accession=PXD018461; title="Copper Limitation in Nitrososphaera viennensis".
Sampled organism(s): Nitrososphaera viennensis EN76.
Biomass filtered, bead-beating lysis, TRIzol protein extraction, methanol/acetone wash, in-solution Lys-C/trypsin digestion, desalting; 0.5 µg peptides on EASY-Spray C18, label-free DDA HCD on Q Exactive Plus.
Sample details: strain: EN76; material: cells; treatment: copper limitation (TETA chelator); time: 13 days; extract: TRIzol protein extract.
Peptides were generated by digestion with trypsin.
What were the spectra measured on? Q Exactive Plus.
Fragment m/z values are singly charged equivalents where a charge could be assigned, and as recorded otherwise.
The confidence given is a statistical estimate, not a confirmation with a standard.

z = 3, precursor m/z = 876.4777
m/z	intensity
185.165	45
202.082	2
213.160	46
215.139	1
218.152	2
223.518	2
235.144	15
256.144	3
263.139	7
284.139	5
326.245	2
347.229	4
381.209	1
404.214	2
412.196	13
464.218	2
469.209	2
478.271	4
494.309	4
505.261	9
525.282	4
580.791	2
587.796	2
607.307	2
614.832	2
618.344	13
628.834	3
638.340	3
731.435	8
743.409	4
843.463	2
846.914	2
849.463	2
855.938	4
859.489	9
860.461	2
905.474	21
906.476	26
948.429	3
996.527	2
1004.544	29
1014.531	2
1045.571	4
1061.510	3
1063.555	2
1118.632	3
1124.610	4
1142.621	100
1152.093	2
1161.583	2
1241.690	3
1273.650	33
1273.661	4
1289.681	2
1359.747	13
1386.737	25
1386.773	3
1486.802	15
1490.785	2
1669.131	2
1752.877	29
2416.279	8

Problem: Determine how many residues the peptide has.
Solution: The peptide has 22 residues.

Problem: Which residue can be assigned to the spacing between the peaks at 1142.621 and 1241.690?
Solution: The observed gap, 99.069, agrees with the residue mass of valine (V), 99.068.

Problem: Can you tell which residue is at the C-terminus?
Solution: Residue: lysine (K).

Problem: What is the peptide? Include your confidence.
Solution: IVITEIEHHSNIVPWQILTQEK
Confidence: 0.99

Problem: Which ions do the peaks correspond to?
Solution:
- 404.214: y3
- 505.261: y4
- 618.344: y5
- 731.435: y6
- 859.489: y7
- 1045.571: y8
- 1142.621: y9
- 1241.690: y10
- 213.160: b2
- 326.245: b3
- 1273.650: b11
- 1386.737: b12
- 743.409: b13^2+
- 1124.610: y9-H2O
- 906.476: y15-H2O^2+
- 996.527: b17-H2O^2+
- 185.165: a2
- 202.082: int. SN
- 215.139: int. IT
- 256.144: int. PW-CO
- 284.139: int. PW
- 412.196: int. PWQ
- 525.282: int. PWQI